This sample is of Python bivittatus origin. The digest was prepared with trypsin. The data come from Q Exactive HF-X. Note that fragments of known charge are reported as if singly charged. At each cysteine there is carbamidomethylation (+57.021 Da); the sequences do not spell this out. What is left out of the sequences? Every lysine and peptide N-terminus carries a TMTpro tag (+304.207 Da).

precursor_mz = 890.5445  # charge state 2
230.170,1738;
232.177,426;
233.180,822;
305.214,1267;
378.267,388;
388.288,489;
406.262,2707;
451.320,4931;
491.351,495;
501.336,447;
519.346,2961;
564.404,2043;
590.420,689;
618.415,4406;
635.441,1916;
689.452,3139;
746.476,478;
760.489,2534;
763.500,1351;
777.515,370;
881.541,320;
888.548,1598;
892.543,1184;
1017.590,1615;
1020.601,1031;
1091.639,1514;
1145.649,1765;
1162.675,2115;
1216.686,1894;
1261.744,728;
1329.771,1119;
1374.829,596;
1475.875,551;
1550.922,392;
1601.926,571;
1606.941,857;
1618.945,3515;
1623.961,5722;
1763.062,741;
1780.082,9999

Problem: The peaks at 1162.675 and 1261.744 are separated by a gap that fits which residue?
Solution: The two peaks differ by 99.069; this matches valine (V), residue mass 99.068.

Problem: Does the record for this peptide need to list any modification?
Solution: No, none.

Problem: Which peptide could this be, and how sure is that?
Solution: TLVAAQEQALK
Confidence in the match: very high, 99%

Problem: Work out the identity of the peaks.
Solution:
whole tag	305.214
a1	378.267
b1	406.262
y1	451.320
a2	491.351
b2-H2O	501.336
b2	519.346
y2	564.404
a3	590.420
b3	618.415
y3	635.441
b4	689.452
y4-NH3	746.476
b5	760.489
y4	763.500
precursor-H2O²⁺	881.541
b6	888.548
y5	892.543
b7	1017.590
y6	1020.601
y7	1091.639
b8	1145.649
y8	1162.675
b9	1216.686
y9	1261.744
b10	1329.771
y10	1374.829
precursor	1780.082

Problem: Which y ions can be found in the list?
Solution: y1, y2, y3, y4, y5, y6, y7, y8, y9 and y10.

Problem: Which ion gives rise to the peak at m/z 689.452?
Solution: The peak at m/z 689.452 is the ion b4, which here means the first 4 residues (TLVA), charge 1+.

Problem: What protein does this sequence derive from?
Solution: Large ribosomal subunit protein mL40 (MRPL40, A0A9F2QAK3), residues 139 to 149.

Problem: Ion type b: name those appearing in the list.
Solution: b1, b2, b3, b4, b5, b6, b7, b8, b9 and b10.